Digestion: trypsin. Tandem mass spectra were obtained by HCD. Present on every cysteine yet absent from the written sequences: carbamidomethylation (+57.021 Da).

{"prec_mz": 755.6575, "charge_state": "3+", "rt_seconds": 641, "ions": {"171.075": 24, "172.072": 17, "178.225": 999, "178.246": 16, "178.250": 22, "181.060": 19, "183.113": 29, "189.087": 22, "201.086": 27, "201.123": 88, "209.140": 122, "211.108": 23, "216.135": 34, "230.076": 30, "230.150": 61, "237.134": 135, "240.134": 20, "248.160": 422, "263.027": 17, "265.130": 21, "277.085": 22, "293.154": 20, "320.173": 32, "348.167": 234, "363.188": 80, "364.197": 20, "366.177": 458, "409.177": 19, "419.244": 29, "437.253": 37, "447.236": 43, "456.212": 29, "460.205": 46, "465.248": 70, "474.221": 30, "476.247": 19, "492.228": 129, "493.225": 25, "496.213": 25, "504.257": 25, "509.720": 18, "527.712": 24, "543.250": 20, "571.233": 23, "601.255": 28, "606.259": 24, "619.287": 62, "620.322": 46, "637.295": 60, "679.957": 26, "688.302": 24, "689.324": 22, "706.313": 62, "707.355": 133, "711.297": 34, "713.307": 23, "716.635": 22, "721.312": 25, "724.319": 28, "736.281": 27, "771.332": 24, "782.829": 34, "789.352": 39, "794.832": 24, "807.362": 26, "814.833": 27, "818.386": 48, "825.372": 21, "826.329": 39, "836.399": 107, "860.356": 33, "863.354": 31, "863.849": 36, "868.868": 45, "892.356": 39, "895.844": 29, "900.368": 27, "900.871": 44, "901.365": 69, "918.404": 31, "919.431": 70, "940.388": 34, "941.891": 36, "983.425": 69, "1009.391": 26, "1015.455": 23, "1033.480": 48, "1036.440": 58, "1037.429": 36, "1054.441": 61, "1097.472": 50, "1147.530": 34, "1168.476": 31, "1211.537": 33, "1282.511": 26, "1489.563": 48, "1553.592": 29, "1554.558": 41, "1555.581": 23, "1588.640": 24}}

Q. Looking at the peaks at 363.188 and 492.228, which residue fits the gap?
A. Measured gap 129.040 versus residue mass 129.043: a match to glutamate (E).

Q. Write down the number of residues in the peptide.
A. A total of 20 residues.

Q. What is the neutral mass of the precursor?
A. A neutral mass of 2263.951 Da follows from (m/z − 1.00728) × 3.

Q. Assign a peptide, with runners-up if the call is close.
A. EVHVGDSTNDNNM(ox)ESKEDTK (0.99)

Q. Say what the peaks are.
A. {"ST-H2O internal": 171.075, "ST internal": 189.087, "a2": 201.123, "VH-CO internal": 209.140, "b2-H2O": 211.108, "SK internal": 216.135, "ND internal": 230.076, "y2-H2O": 230.150, "VH internal": 237.134, "y2": 248.160, "M(ox)E internal": 277.085, "b3-H2O": 348.167, "y3": 363.188, "b3": 366.177, "a4": 437.253, "b4-H2O": 447.236, "SKED internal": 460.205, "b4": 465.248, "y4-H2O": 474.221, "y4": 492.228, "b5-H2O": 504.257, "y10 2+": 606.259, "b6-H2O": 619.287, "y5": 620.322, "b6": 637.295, "b7-H2O": 706.313, "y6": 707.355, "b7": 724.319, "y13 2+": 771.332, "b8-H2O": 807.362, "y14 2+": 814.833, "y7-H2O": 818.386, "b8": 825.372, "y7": 836.399, "y15-H2O 2+": 863.354, "y15-NH3 2+": 863.849, "y16-NH3 2+": 892.356, "y16 2+": 900.871, "y16 2+ 13C": 901.365, "y8-CH4SO": 919.431, "y17-NH3 2+": 941.891, "y8": 983.425, "b18 2+": 1009.391, "y9-CH4SO": 1033.480, "b10-H2O": 1036.440, "b10-NH3": 1037.429, "b10": 1054.441, "y9": 1097.472, "b11": 1168.476, "y10": 1211.537, "b12": 1282.511}

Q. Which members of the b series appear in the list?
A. b3, b4, b6, b7, b8, b10, b11, b12 and b18.

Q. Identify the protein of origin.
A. Transmembrane protein, putative (DUF1216) (At3g28770, Q9LH98), residues 661 to 680 (shared; other genes: 4).

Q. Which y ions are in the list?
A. y2, y3, y4, y5, y6, y7, y8, y9, y10, y13, y14 and y16.